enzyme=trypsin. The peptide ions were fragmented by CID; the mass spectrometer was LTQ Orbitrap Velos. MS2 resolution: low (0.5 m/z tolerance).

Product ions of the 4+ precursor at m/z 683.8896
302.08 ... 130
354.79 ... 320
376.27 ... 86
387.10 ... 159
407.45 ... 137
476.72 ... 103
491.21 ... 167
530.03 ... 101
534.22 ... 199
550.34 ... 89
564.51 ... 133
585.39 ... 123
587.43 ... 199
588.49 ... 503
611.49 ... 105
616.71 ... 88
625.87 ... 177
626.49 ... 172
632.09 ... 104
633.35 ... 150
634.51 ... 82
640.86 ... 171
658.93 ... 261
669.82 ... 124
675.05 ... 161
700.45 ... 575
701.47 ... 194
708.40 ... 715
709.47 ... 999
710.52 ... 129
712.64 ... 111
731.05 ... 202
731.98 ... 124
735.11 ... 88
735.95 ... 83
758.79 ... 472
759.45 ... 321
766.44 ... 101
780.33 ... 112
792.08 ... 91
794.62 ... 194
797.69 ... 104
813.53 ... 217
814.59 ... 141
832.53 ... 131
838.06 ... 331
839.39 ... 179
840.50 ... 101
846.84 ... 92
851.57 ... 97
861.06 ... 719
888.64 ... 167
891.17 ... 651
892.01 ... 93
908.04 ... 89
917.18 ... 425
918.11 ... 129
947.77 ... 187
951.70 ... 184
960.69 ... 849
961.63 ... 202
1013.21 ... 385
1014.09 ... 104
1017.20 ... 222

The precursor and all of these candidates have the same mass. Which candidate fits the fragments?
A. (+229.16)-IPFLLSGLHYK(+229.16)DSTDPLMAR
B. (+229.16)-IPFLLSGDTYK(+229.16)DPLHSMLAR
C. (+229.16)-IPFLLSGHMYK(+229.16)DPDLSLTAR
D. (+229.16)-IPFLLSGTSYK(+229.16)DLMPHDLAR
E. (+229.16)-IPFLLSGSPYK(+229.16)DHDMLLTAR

(+229.16)-IPFLLSGTSYK(+229.16)DLMPHDLAR, labeled D. How many b and y ions does each candidate match? 10 for A, 12 for B, 11 for C, 23 for D and 12 for E.

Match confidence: very high, 99%
Peak annotations:
y6^2	354.79
b3	587.43
b4	700.45
b4+i	701.47
y6	708.40
y11^2	794.62
b5	813.53
b5+i	814.59
y12^2	838.06
y7	839.39
y7+i	840.50
y13^2	888.64
b12^2	891.17
y14^2	917.18
b13^2	947.77
y15^2	960.69
b14^2	1013.21
y16^2	1017.20